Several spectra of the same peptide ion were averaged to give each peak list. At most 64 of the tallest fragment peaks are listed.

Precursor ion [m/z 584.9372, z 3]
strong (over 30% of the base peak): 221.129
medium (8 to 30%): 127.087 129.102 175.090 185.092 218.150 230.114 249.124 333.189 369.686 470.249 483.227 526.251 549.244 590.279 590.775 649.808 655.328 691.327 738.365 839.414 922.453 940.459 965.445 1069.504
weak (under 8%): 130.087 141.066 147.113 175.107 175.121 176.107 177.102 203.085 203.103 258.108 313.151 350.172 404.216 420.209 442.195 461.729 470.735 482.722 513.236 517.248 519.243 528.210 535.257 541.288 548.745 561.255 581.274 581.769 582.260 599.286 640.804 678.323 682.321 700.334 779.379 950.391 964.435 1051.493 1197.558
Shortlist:
#1 TFTTQETM[+57.0215]TNAHSAR	highly likely
PTMs: carbamidomethylation on M8 | Formula: C71H113N23O27S | Theoretical neutral mass: 1751.7897 Da | Share of listed intensity explained: 35% | Backbone bonds with an ion: 7 of 14 | From protein: Glucose-6-phosphate isomerase (pgi, P0A6T1) | Protein positions: 209-223
Annotated peaks: 221.129 a2+ | 369.686 y7-H2O++ | 249.124 b2+ | 738.365 y7-H2O+ | 470.249 y4+ | 333.189 y3+ | 655.328 y6+ | 541.288 y5+ | 175.121 y1+ | 350.172 b3+

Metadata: This sample is of Escherichia coli origin. The spectra were recorded with HCD fragmentation.